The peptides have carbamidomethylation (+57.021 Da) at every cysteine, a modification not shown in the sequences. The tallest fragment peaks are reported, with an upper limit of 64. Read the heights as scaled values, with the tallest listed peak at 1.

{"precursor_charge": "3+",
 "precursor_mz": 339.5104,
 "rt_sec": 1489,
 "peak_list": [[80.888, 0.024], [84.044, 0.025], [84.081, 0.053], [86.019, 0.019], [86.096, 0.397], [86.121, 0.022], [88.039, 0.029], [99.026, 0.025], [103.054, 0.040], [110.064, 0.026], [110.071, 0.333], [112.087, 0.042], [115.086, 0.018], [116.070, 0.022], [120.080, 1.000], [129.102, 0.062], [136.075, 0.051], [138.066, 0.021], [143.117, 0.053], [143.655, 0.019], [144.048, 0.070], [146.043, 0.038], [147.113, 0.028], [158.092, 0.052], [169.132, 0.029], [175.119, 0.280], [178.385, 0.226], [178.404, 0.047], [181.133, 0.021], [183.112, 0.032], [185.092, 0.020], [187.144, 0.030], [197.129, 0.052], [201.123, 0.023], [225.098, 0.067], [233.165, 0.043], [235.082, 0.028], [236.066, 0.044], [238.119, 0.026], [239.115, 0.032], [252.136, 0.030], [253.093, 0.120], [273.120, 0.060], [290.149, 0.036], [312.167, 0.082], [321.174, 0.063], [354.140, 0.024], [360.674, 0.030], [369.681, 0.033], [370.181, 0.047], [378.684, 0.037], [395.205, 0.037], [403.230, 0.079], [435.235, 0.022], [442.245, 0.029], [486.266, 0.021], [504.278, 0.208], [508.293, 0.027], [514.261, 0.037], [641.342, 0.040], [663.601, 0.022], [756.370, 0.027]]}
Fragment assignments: [(147.113, "y1+ +K"), (504.278, "b5+"), (641.342, "b6+ +H"), (321.174, "b6++"), (756.370, "b7+ +D"), (378.684, "b7++"), (129.102, "y1-H2O+"), (486.266, "b5-H2O+"), (312.167, "b6-H2O++"), (369.681, "b7-H2O++"), (225.098, "HD-CO internal"), (253.093, "HD internal"), (84.081, "K-NH3 immonium"), (86.096, "L/I immonium"), (88.039, "D immonium"), (110.071, "H immonium"), (120.080, "F immonium")]
Interpretation: SGFVLHDNK
Posterior probability: 55%
Runners-up: something unlisted [45%]
Observed mass: 1015.509 Da

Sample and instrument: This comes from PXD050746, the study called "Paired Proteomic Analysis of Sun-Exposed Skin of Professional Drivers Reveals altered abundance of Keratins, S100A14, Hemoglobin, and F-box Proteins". Organism of origin: Homo sapiens. Conditions of this sample: material: facial skin (microdermabrasion sample). Digestion: trypsin. Acquisition details: instrument Orbitrap Fusion Lumos, fragmentation HCD.